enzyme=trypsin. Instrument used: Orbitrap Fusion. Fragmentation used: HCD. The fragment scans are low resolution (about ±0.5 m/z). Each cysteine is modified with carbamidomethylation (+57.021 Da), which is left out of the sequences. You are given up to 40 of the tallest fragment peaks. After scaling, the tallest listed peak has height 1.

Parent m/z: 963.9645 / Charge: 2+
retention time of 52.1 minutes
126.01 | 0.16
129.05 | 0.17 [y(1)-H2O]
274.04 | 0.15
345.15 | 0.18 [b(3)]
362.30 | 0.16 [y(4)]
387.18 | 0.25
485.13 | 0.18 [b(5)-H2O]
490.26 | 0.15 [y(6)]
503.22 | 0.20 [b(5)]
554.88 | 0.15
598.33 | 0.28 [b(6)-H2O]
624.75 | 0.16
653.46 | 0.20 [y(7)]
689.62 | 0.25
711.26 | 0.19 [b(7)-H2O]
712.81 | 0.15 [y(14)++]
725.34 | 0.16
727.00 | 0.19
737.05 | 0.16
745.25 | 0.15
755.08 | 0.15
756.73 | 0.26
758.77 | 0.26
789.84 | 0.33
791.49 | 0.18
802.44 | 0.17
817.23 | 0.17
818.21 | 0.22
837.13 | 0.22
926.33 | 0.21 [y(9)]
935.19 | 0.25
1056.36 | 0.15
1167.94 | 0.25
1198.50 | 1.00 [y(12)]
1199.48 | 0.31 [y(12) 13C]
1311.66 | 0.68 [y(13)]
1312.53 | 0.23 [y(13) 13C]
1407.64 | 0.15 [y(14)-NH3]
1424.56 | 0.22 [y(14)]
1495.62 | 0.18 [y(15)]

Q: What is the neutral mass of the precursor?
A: Neutral mass: 1925.914 Da; formula: (m/z − 1.00728) × 2.

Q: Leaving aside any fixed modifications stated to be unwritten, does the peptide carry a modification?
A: No.

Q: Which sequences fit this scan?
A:
* TNESAIIGNTCLYGATGGK (0.85)

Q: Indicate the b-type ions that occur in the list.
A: b3 and b5.